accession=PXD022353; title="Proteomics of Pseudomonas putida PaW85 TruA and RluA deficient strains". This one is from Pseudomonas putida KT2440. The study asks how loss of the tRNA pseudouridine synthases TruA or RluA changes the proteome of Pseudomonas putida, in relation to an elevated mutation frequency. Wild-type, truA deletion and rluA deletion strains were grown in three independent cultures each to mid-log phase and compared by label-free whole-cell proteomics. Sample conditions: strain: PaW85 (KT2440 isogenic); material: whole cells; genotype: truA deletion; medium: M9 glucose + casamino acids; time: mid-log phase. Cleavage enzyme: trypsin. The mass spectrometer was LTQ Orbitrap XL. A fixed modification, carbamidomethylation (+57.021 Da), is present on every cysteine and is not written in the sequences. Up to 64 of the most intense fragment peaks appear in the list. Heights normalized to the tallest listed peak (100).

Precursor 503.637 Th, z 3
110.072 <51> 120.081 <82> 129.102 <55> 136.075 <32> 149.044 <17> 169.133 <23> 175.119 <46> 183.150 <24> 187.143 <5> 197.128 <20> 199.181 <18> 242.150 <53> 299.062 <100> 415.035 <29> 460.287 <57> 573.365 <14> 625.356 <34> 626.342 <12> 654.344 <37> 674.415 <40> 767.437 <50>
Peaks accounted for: {"175.119": "y1 +R", "460.287": "y4 +SVV", "573.365": "y5 +L", "674.415": "y6 +T", "625.356": "b5", "169.133": "VP-CO internal", "197.128": "VP internal", "242.150": "LQ internal", "110.072": "imm(H)", "120.081": "imm(F)"}
Interpretation: FHLQVPLTLSVVR
Conf.: fairly high
Molecular formula: C71H117N19O17
Monoisotopic mass: 1507.8875 Da
Explained intensity: 53%
Cleavages seen: 5 of 12
Source protein: Chemotaxis protein CheA (PP_1492, Q88MS6)
Protein positions: 472-484
Precursor neutral mass: 1507.889 Da
Order taken from the database: F1-V5, P6-L7, S10-V12